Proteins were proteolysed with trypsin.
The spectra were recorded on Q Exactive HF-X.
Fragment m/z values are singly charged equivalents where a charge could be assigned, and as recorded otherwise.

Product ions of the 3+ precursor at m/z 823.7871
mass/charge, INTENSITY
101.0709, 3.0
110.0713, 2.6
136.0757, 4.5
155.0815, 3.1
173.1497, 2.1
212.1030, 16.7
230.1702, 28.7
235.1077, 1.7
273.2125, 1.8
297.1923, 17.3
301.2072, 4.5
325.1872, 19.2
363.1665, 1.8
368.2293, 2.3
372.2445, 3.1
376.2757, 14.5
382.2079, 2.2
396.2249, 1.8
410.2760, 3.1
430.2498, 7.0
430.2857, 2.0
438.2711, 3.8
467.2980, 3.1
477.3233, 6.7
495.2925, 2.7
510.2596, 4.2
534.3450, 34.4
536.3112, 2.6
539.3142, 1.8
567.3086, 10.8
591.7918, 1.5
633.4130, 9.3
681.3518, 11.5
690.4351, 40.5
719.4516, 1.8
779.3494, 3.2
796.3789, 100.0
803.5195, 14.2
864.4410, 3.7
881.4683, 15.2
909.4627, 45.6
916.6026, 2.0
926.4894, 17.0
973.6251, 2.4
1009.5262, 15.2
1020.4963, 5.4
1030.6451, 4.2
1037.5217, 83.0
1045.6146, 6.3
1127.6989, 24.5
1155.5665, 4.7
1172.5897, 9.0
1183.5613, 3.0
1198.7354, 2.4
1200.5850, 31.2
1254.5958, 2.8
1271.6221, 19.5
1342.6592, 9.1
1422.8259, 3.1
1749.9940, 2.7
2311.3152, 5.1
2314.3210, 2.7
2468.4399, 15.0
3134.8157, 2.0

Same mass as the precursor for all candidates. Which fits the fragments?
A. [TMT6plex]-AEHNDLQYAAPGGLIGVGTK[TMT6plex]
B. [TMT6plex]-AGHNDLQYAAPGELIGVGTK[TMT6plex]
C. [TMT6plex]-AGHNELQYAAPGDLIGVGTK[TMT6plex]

A, which is [TMT6plex]-AEHNDLQYAAPGGLIGVGTK[TMT6plex].

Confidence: 0.99
Matched peaks:
101.0709	imm. Q
110.0713	imm. H
136.0757	imm. Y
155.0815	PG internal
212.1030	PGG internal
230.1702	intact tag
235.1077	YA internal
273.2125	a_1
301.2072	b_1
325.1872	PGGL internal
363.1665	QYA internal
376.2757	y_1
430.2498	b_2
438.2711	PGGLI internal
477.3233	y_2
495.2925	PGGLIG internal
510.2596	b_7-H2O++
534.3450	y_3
539.3142	a_3
567.3086	b_3
591.7918	b_8-H2O++
633.4130	y_4
681.3518	b_4
690.4351	y_5
779.3494	b_5-NH3
796.3789	b_5
803.5195	y_6
881.4683	b_15-H2O++
909.4627	b_6
916.6026	y_7
973.6251	y_8
1009.5262	a_7
1020.4963	b_7-NH3
1030.6451	y_9
1037.5217	b_7
1127.6989	y_10
1172.5897	a_8
1183.5613	b_8-NH3
1198.7354	y_11
1200.5850	b_8
1254.5958	b_9-NH3
1271.6221	b_9
1342.6592	b_10